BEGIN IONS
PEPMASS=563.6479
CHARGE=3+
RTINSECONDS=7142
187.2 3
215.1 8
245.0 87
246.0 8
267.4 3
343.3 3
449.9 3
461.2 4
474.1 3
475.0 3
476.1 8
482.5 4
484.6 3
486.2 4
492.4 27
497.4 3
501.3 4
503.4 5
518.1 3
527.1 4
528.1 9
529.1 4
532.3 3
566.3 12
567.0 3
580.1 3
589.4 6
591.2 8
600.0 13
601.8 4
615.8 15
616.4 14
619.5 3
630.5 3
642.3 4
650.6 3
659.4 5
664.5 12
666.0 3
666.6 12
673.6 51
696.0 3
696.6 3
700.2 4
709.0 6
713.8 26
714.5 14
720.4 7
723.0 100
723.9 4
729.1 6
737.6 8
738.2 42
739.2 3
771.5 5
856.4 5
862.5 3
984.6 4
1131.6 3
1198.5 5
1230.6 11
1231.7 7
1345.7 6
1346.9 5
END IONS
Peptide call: LTPLSALC(cam)LTKFVPE
Chance of being right: 99%
Calculated mass: 1687.9219 Da
Error: -0.0 ppm
Intensity explained: 62%
Bonds covered: 9 of 14
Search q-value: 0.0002
Measured neutral mass: 1687.922 Da
Order not shown by the fragments: L1-T2, P3-S5, A6-L7, T10-K11
Peak annotations: 187.2 [a2] | 215.1 [b2] | 245.0 [y2] | 476.1 [b9-18^2] | 497.4 [y8^2] | 566.3 [b6-17] | 589.4 [y10^2] | 591.2 [b11-18^2 or b11-17^2] | 600.0 [b11^2] | 664.5 [b12-18^2] | 673.6 [b12^2] | 713.8 [b13-18^2] | 720.4 [y6] | 723.0 [b13^2] | 738.2 [y13^2] | 771.5 [b14^2] | 856.4 [b8] | 1198.5 [b11] | 1345.7 [b12]

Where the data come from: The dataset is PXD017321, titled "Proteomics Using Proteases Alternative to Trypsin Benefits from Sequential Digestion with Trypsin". The sample analysed here came from Schizosaccharomyces pombe OY26. Sample details: strain: oy26; material: whole cell lysate; extract: in-gel digest with GluC. Digestion of the proteins employed Glu-C. The measurements used LTQ Orbitrap Elite as the mass spectrometer and CID for fragmentation. Fragment tolerance: 0.5 m/z.